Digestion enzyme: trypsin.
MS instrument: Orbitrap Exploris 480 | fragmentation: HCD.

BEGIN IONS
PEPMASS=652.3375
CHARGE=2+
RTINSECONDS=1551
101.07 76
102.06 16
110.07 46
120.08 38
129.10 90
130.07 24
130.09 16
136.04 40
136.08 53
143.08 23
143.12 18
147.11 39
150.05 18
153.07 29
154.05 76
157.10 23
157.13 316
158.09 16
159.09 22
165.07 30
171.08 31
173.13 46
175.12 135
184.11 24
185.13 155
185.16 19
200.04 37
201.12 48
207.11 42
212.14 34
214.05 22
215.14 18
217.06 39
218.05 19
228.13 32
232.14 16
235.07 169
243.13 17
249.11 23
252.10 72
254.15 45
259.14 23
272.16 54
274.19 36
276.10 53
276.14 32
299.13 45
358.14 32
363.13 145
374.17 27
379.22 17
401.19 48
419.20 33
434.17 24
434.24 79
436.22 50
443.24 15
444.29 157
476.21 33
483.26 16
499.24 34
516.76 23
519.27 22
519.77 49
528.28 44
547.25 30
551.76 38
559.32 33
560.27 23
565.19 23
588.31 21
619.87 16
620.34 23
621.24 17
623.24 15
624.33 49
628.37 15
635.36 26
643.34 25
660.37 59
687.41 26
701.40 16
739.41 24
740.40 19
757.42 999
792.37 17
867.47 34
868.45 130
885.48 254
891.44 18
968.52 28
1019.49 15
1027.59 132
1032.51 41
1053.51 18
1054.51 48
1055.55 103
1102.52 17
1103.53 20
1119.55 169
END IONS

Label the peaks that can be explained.
y1 +R = 175.12 | y2 +V = 274.19 | y4 +GL = 444.29 | y5 +D = 559.32 | y6 +T = 660.37 | y7 +P = 757.42 | y7++ = 379.22 | y8 +Q = 885.48 | y8++ = 443.24 | y9 +M[+15.9949] = 1032.51 | y9++ = 516.76 | y10 +S = 1119.55 | y10++ = 560.27 | b2 +AI = 185.13 | b3 +S = 272.16 | b4 +M[+15.9949] = 419.20 | b5 +Q = 547.25 | y1-NH3 = 158.09 | y7-H2O = 739.41 | y7-NH3 = 740.40 | y8-H2O = 867.47 | y8-NH3 = 868.45 | y8-H2O++ = 434.24 | y9-CH4SO = 968.52 | y10-CH4SO = 1055.55 | y10-NH3 = 1102.52 | y10-CH4SO++ = 528.28 | y10-NH3++ = 551.76 | b3-H2O = 254.15 | b4-H2O = 401.19 | b5-CH4SO = 483.26 | a2 = 157.13 | parent-CH4SO++ = 620.34 | int. IS-CO = 173.13 | int. IS = 201.12 | int. SM[+15.9949]-H2O = 217.06 | int. SM[+15.9949] = 235.07 | int. M[+15.9949]Q = 276.10 | int. SM[+15.9949]Q = 363.13 | Imm-Q = 101.07

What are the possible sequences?
1) AISM[+15.9949]QPTDGLVR, almost certain